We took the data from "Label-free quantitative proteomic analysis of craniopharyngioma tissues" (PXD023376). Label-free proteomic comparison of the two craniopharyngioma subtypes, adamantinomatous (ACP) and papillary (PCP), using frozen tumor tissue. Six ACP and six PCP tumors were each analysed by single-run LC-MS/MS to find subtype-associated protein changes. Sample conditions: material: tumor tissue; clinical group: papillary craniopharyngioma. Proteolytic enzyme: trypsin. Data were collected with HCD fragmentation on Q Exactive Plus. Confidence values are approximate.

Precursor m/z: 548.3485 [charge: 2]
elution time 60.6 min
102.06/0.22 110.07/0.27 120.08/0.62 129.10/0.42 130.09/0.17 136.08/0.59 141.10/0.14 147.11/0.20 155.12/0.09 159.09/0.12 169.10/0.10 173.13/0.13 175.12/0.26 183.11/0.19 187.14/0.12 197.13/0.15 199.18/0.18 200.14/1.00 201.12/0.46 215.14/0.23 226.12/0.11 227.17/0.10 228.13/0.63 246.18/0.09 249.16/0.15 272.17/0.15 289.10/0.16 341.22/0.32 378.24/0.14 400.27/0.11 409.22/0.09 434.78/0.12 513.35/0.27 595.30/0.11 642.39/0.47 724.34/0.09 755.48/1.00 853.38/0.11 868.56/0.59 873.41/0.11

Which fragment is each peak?
  175.12 y1
  272.17 y2
  400.27 y3
  513.35 y4
  642.39 y5
  755.48 y6
  378.24 y6++
  868.56 y7
  434.78 y7++
  228.13 b2
  341.22 b3
  200.14 a2
  199.18 internal LI-CO
  227.17 internal LI
  102.06 imm(E)

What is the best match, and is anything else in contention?
NLILELKPR (confidence 99%)

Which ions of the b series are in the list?
b2 and b3.

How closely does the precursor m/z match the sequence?
The calculated value is m/z 548.3479, and the resulting error is +1.2 ppm.

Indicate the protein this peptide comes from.
Unconventional myosin-Va (MYO5A, Q9Y4I1), residues 1490 to 1498.

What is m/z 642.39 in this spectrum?
mz=642.39; ion=y5; description=the last 5 residues (ELKPR), charge 1+